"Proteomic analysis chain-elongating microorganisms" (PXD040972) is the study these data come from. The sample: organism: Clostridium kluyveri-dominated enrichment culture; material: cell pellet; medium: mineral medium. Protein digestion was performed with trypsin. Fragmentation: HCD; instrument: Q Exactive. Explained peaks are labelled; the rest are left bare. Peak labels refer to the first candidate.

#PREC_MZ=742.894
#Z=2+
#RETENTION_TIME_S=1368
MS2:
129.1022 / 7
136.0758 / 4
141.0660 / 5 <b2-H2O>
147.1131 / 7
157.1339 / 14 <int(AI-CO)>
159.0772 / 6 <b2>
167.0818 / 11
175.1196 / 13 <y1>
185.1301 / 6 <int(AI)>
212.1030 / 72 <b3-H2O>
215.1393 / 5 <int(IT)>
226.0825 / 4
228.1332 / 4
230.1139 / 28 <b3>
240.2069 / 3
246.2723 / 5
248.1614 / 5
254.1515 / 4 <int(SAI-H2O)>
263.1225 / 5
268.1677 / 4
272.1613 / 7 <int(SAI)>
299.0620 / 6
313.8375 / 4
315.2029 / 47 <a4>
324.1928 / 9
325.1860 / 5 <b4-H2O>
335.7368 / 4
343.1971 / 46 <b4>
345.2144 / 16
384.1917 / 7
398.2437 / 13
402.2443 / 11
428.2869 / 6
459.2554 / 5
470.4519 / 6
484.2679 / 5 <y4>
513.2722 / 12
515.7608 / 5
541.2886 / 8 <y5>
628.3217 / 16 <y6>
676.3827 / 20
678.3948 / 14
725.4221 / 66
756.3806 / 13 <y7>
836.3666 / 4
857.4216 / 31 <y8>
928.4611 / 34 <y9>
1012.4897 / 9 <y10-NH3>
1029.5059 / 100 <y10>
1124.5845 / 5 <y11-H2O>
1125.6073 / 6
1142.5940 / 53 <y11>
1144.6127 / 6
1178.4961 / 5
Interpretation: ASAIITATQSGHTAR [0.99]
Formula: C61H105N21O22
Calculated mass: 1483.7743 Da
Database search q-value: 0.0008
Precursor neutral mass: 1483.773 Da